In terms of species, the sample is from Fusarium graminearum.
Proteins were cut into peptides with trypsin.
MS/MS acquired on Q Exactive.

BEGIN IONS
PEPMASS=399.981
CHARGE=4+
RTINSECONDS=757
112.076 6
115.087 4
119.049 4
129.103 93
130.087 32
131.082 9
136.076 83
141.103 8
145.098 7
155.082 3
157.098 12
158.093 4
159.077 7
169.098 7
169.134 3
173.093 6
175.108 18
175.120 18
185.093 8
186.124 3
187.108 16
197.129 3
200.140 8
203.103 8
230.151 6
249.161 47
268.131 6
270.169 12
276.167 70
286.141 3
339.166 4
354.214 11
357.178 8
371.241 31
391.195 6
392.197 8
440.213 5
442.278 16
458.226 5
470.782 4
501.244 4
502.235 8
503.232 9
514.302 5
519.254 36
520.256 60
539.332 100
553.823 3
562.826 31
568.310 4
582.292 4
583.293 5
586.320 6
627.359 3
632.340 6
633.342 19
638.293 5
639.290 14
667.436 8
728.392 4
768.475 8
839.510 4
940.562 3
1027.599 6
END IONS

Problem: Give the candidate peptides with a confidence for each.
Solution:
- TTAAKPSTATKPAPVR (secure, 99%)

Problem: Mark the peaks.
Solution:
| m/z | ion |
|---|---|
| 158.093 | y1-17 |
| 175.108 | a2 |
| 175.120 | y1 |
| 185.093 | b2-18 |
| 186.124 | y3^2 |
| 203.103 | b2 |
| 268.131 | internal PST-18 |
| 270.169 | y5^2 |
| 286.141 | internal PST |
| 354.214 | y3-17 |
| 357.178 | internal PSTA |
| 371.241 | y3 |
| 442.278 | y4 |
| 458.226 | internal PSTAT |
| 470.782 | y9^2 |
| 514.302 | y10^2 |
| 539.332 | y5 |
| 553.823 | y11-18^2 |
| 562.826 | y11^2 |
| 586.320 | internal PSTATK |
| 768.475 | y7 |
| 839.510 | y8 |
| 940.562 | y9 |
| 1027.599 | y10 |

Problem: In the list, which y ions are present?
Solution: y1, y3, y4, y5, y7, y8, y9, y10 and y11.

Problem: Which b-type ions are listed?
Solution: b2.

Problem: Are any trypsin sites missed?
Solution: None.

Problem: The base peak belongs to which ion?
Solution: The identity of the m/z 539.332 peak is y5: the last 5 residues (PAPVR), charge 1+.